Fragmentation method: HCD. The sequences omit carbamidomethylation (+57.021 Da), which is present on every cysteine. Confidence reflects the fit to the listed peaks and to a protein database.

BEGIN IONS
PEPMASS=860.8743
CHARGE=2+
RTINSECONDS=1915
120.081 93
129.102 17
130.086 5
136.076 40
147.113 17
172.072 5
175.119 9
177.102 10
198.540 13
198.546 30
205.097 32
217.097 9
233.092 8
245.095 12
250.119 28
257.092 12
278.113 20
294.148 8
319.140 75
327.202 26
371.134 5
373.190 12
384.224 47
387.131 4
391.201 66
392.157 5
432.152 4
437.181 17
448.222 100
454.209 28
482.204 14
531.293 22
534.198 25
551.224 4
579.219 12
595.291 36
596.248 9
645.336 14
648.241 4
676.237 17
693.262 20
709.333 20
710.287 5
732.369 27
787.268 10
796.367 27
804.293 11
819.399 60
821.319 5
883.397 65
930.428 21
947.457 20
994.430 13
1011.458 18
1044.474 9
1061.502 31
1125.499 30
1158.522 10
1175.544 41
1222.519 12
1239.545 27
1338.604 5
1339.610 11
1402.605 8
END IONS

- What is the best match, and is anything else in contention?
  FGNYNNQSSNFGPM[Oxidation]K (secure)

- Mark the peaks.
  y1 147.113
y2 294.148
y3 391.201
y4 448.222
y5 595.291
y6 709.333
y7 796.367
y8 883.397
y9 1011.458
y10 1125.499
y11 1239.545
y12 1402.605
b2 205.097
b3 319.140
b4 482.204
b5 596.248
b6 710.287
y1-H2O 129.102
y1-NH3 130.086
y3-CH4SO 327.202
y3-H2O 373.190
y4-CH4SO 384.224
y5-CH4SO 531.293
y6-CH4SO 645.336
y7-CH4SO 732.369
y8-CH4SO 819.399
y9-CH4SO 947.457
y9-NH3 994.430
y10-CH4SO 1061.502
y11-CH4SO 1175.544
y11-NH3 1222.519
y12-CH4SO 1338.604
b5-NH3 579.219
b6-NH3 693.262
b7-NH3 821.319
a2 177.102
a4 454.209
internal-GN 172.072
internal-PM[Oxidation] 245.095
internal-NY-CO 250.119
internal-NY 278.113
internal-NYN 392.157
immonium F 120.081
immonium Y 136.076